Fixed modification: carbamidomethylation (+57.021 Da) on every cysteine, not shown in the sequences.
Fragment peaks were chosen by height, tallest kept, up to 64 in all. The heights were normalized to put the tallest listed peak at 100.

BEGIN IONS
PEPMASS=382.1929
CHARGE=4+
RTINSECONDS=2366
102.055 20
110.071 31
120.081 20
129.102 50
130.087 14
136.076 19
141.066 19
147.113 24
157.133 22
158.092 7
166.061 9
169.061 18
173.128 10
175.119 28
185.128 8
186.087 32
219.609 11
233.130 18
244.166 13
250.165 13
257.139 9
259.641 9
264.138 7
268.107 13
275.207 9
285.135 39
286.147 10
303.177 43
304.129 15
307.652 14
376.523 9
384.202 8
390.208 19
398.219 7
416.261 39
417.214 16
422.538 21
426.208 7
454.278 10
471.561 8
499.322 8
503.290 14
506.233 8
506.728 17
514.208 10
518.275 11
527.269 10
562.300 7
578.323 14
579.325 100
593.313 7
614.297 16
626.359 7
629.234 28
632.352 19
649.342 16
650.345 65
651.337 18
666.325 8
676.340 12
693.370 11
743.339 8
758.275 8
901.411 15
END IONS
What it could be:
1) LFHVQGTESHNTR	very high, 99%
Mods: none
Monoisotopic mass: 1524.7433 Da
Mass error: -0.6 ppm
Share of listed intensity explained: 23%
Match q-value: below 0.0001
Source protein: Villin-like protein (Vill, Q91YD6)
Protein positions: 510-522
Species: Mus musculus
Order not shown by the fragments: V4-Q5, G6-T7, N11-T12
Peak identities: 175.12 = y(1), 390.21 = y(3), 527.27 = y(4), 264.14 = y(4) 2+, 614.30 = y(5), 307.65 = y(5) 2+, 743.34 = y(6), 901.41 = y(8), 422.54 = y(11) 3+, 471.56 = y(12) 3+, 398.22 = b(3), 158.09 = y(1)-NH3, 506.23 = y(9)-H2O 2+, 506.73 = y(9)-NH3 2+, 384.20 = int FHV, 102.06 = immonium E, 110.07 = immonium H, 120.08 = immonium F

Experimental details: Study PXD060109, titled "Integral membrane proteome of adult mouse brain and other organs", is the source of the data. Sample organism: Mus musculus. Sample conditions: genotype: wild type; material: kidney; extract: integral membrane fraction (carbonate-extracted); time: adult. The peptides come from proteins digested with trypsin.